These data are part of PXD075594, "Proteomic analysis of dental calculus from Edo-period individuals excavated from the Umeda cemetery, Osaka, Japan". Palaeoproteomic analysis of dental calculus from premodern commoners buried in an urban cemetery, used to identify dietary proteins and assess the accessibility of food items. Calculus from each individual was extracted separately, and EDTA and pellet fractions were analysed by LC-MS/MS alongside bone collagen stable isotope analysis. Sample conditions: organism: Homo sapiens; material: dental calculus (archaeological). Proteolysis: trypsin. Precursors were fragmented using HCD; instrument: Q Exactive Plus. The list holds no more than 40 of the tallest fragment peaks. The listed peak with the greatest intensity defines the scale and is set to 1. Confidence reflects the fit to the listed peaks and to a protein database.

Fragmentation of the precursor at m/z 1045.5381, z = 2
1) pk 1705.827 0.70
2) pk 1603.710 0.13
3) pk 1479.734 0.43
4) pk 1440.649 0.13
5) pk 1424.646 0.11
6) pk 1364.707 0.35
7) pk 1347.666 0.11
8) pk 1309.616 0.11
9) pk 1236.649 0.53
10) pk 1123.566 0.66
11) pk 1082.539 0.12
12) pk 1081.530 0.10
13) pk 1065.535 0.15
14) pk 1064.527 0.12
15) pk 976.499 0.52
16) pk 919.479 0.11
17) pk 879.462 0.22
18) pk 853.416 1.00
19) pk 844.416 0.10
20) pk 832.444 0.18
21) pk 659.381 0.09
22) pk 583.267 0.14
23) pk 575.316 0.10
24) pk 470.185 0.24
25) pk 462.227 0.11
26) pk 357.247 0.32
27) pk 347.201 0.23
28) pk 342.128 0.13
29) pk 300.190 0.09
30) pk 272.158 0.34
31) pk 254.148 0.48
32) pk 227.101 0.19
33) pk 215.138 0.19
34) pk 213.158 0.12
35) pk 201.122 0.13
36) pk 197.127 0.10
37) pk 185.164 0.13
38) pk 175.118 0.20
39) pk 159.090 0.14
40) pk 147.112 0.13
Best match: ITGLPEN(+0.98)QIFGSGTVLDTAR
ID confidence: confident, 98%
Molecular formula: C91H148N24O32; Calculated monoisotopic mass: 2089.0691 Da; Intensity explained: 78%; Cleavages seen: 14 of 19; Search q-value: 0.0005; Measured neutral mass: 2089.062 Da; Stretches of unproven order: I1-T2, P5-E6, G13-V15, T18-A19
Fragment ions: y16²⁺ (853.416), y16 (1705.827), y11 (1123.566), y12 (1236.649), y10 (976.499), b3-H2O (254.148), y14 (1479.734), y13 (1364.707), b3 (272.158), int PEN(+0.98)Q (470.185), y3 (347.201), y1 (175.118), b2 (215.138), int PE (227.101), y8 (832.444), int PEN(+0.98)QI (583.267), int TV (201.122), int PEN(+0.98) (342.128), int VL-CO (185.164), int VL (213.158), y4 (462.227), y9 (919.479), y5 (575.316), b2-H2O (197.127), y16-H2O²⁺ (844.416)